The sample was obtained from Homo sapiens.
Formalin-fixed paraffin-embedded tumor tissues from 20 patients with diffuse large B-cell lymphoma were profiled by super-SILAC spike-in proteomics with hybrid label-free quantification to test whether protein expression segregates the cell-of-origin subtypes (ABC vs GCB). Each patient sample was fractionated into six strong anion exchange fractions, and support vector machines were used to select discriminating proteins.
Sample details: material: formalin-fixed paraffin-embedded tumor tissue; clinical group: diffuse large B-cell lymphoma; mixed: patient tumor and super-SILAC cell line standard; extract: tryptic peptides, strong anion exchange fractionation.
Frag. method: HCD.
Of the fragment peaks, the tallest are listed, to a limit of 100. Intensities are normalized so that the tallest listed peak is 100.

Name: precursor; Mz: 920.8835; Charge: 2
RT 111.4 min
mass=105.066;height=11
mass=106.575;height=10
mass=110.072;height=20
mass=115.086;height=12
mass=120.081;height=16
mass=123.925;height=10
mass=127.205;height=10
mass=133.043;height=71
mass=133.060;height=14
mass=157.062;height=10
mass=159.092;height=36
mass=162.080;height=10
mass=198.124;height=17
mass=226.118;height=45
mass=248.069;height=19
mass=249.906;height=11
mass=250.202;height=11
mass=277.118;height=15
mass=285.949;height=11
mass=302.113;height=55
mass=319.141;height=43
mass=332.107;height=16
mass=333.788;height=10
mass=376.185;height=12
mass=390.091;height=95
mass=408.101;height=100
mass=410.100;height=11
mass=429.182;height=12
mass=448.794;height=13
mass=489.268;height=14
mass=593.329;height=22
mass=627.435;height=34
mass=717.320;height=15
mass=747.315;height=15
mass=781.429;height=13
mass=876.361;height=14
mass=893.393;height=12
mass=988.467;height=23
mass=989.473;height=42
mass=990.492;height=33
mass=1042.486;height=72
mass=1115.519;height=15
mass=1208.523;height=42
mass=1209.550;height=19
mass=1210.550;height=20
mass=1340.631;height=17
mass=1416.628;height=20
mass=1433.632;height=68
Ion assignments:
y1 +N	133.060
y2 +W	319.141
y5 +HYQ	747.315
y7 +LQ	988.467
y11	1433.632
y11²⁺	717.320
b2 +C(+57.02)S	248.069
b3 +C(+57.02)	408.101
y2-NH3	302.113
y11-NH3	1416.628
b3-H2O	390.091
a1	133.043
int(PQ-CO)	198.124
int(PQ)	226.118
immonium H	110.072
immonium W	159.092
Top candidate: C(+57.02)SC(+57.02)PQGYLQHYQWN, fairly confident, 90%
Error: +3.7 ppm
Share of listed intensity explained: 53%
Bonds covered: 6 of 13
Neutral mass: 1839.752 Da